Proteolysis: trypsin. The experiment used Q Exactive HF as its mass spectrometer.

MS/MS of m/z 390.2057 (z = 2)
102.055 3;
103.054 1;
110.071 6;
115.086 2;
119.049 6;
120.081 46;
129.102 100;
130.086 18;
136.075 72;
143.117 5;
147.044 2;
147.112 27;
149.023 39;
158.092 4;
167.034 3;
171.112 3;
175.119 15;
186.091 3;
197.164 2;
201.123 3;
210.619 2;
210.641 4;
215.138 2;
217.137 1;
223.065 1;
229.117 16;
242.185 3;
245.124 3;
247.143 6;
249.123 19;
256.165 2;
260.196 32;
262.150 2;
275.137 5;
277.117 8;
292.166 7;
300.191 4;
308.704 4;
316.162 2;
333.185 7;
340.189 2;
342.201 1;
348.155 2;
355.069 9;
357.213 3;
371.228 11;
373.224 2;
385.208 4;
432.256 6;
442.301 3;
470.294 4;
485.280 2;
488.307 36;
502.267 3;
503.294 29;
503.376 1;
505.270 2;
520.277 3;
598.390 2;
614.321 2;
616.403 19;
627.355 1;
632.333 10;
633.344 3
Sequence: FEAVASR
Conf.: 0.99
Mods: none | Chemical formula: C34H54N10O11 | Theoretical neutral mass: 778.3974 Da | Mass error: -0.6 ppm | Explained intensity: 25% | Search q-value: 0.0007 | Stretches of unproven order: none
Fragment ions: 120.081 is imm. F; 503.294 is y(5); 249.123 is a(2); 175.119 is y(1); 632.333 is y(6); 277.117 is b(2); 333.185 is y(3); 432.256 is y(4); 158.092 is y(1)-NH3; 102.055 is imm. E; 245.124 is y(2)-NH3; 316.162 is y(3)-NH3; 614.321 is y(6)-H2O; 348.155 is b(3); 485.280 is y(5)-H2O; 262.150 is y(2)